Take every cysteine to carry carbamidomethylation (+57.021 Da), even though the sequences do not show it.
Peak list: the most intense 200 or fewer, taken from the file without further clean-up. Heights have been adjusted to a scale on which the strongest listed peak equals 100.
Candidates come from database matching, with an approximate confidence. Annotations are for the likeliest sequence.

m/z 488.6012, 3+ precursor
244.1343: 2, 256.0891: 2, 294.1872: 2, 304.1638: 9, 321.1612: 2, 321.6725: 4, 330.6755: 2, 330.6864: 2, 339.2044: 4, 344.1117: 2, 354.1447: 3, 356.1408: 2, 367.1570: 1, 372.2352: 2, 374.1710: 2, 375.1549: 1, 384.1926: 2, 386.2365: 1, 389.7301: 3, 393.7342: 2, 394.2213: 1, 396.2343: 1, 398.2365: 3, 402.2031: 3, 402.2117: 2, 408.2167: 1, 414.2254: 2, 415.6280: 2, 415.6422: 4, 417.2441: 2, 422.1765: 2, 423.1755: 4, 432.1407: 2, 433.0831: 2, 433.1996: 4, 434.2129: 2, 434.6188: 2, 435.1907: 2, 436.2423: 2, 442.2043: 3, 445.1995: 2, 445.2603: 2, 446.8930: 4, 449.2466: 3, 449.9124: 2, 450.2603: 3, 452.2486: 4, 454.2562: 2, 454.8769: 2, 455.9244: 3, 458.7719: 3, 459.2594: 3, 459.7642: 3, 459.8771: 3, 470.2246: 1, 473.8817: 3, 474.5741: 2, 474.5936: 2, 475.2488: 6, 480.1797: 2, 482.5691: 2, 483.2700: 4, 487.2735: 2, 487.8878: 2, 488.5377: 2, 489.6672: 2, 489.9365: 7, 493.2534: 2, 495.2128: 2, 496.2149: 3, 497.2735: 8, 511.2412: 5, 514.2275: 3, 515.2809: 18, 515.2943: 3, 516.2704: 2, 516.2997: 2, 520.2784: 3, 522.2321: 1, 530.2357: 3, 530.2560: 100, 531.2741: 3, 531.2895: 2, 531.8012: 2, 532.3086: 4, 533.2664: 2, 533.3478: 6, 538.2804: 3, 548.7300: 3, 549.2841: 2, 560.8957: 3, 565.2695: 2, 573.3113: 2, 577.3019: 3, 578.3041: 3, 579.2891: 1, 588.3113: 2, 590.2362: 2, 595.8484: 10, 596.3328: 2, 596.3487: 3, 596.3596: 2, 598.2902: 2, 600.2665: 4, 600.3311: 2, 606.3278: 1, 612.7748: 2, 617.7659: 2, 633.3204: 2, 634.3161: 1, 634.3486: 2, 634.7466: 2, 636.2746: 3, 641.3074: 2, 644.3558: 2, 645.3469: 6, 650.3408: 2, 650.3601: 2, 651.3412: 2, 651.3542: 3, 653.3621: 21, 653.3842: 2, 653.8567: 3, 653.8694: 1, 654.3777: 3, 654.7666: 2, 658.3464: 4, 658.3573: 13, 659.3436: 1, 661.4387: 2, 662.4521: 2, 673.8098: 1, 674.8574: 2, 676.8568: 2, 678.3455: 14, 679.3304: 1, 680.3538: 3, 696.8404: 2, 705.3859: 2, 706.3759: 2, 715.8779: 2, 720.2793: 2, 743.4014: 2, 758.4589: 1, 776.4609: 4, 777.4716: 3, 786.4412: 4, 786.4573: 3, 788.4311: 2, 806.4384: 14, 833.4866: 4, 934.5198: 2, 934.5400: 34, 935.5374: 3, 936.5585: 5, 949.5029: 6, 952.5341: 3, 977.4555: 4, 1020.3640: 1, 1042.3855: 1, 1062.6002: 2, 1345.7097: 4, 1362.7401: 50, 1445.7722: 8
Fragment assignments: y4 530.2560, y11 1362.7401, b8 934.5400, y10++ 653.3621, b5 515.2809, b6 678.3455, b7 806.4384, y5 658.3573, y9++ 595.8484, y2 304.1638, b5-H2O 497.2735, int KLYK 533.3478, y7 949.5029, b11++ 645.3469, y11-NH3 1345.7097, y6 786.4412, y3 433.1996, int DKLY 520.2784, b8-NH3++ isotope 459.7642, y9++ isotope 596.3487, b8-NH3++ 459.2594, b8-H2O++ 458.7719, b4 402.2031, b8 isotope 935.5374, y10-H2O++ 644.3558, b6-H2O++ 330.6755, y8 1062.6002, b7-H2O 788.4311, y8++ 531.8012, y5-NH3++ 321.1612, b3-H2O 256.0891, y6++ 393.7342, b4-H2O 384.1926, y10++ isotope 653.8694
Interpretation: TGDKLYKKPEER (prob. 99%)
Modifications: none | Intensity explained: 53% | Bonds covered: 11 of 11 | Order not shown by the fragments: none

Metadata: Material from Chryseobacterium nematophagum was analysed. Proteolysis was carried out with trypsin. Measured on timsTOF HT.